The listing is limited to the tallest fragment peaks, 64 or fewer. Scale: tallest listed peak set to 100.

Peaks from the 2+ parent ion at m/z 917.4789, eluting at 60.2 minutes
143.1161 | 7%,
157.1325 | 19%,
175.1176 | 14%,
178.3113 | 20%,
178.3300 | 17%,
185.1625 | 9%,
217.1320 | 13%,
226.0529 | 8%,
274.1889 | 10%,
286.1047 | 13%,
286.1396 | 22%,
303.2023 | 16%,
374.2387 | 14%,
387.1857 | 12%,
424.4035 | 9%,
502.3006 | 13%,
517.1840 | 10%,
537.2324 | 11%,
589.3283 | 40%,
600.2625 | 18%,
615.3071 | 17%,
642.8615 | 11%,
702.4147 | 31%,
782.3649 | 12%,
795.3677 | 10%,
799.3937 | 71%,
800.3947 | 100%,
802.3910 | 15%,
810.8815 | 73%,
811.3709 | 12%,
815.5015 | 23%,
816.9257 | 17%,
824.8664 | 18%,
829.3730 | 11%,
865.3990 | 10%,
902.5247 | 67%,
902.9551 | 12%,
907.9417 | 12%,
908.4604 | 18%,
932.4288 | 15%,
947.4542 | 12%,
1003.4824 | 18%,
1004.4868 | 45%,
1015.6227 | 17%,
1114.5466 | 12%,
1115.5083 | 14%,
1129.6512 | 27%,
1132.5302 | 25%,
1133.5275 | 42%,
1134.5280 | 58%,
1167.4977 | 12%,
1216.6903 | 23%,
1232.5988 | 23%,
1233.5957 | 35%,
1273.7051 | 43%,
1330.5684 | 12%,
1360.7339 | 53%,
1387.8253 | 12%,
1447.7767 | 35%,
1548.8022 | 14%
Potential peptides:
  VADTSSGSNLSLLSQAGVK, probability 99%
Modified residues: none | Chemical formula: C76H132N22O30 | Error: -2.6 ppm | Explained intensity: 40%
Peaks accounted for:
mz,ion
143.1161,a2
286.1396,b3
303.2023,y3
374.2387,y4
387.1857,b4
502.3006,y5
589.3283,y6
600.2625,b7-H2O
702.4147,y7
815.5015,y8
902.5247,y9
908.4604,precursor-H2O 2+
932.4288,b10
1015.6227,y10
1114.5466,b12-H2O
1115.5083,b12-NH3
1129.6512,y11
1132.5302,b12
1216.6903,y12
1273.7051,y13
1360.7339,y14
1447.7767,y15
1548.8022,y16

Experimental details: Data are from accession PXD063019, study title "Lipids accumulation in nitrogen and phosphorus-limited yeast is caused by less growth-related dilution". The study covers Yarrowia lipolytica and Rhodotorula toruloides. Experimental condition: strain: IFO0880; material: cells; method: label-free data-dependent acquisition, Orbitrap Fusion Lumos. The enzyme used for digestion was trypsin. The peptide ions were fragmented by HCD.